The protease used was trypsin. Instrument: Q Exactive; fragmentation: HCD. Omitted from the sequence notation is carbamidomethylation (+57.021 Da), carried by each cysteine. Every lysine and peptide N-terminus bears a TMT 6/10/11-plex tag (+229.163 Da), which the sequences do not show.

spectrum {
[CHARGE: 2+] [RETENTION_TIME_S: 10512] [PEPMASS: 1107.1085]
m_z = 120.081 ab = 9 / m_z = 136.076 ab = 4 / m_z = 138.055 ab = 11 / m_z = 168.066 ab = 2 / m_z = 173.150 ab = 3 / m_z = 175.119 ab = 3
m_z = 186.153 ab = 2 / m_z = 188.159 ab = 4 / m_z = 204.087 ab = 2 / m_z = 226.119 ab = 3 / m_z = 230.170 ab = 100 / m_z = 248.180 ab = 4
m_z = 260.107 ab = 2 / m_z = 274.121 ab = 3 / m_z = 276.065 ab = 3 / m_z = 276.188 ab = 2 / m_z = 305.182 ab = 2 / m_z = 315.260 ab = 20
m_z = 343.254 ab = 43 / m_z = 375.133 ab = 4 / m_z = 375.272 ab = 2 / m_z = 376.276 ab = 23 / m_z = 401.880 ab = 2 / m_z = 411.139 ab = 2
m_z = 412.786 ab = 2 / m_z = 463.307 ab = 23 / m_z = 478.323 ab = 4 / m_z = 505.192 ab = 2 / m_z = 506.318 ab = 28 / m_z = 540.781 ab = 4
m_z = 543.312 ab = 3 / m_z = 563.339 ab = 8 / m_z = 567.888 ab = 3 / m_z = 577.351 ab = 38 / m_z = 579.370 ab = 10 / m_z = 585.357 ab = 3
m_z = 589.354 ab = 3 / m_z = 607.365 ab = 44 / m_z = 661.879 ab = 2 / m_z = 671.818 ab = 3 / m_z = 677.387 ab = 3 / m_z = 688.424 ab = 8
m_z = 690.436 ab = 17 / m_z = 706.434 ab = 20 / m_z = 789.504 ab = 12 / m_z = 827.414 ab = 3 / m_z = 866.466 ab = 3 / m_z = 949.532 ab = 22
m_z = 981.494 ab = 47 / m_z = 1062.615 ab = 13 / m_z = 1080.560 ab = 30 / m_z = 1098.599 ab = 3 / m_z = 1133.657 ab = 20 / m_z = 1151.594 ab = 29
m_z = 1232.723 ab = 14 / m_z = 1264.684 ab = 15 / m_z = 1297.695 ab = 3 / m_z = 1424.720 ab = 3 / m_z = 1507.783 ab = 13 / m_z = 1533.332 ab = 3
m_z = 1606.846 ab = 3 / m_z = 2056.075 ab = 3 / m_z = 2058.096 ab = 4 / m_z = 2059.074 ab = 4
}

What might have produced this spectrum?
1. LYTVCDVALCVINSK (99%)

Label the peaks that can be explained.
[(230.170, "whole tag"), (981.494, "b6"), (607.365, "b3"), (343.254, "b1"), (577.351, "y3"), (1080.560, "b7"), (1151.594, "b8"), (506.318, "b2"), (376.276, "y1"), (463.307, "y2"), (949.532, "y6"), (706.434, "b4"), (315.260, "a1"), (1133.657, "y8"), (690.436, "y4"), (1264.684, "b9"), (1232.723, "y9"), (1062.615, "y7"), (1507.783, "y11"), (789.504, "y5"), (579.370, "a3"), (688.424, "b4-18"), (478.323, "a2"), (375.133, "int VCD"), (136.076, "imm(Y)"), (866.466, "b5"), (1424.720, "b10"), (276.065, "int CD"), (589.354, "b3-18"), (1606.846, "y12"), (1098.599, "prec-17(2+)"), (274.121, "int LC"), (260.107, "int VC")]

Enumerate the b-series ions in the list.
b1, b2, b3, b4, b5, b6, b7, b8, b9 and b10.

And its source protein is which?
Sister chromatid cohesion protein PDS5 homolog A (PDS5A, Q29RF7), residues 1075 to 1089.

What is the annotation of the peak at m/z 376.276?
m/z 376.276 = y1; the last residue (K), charge 1+.

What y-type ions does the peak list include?
y1, y2, y3, y4, y5, y6, y7, y8, y9, y11 and y12.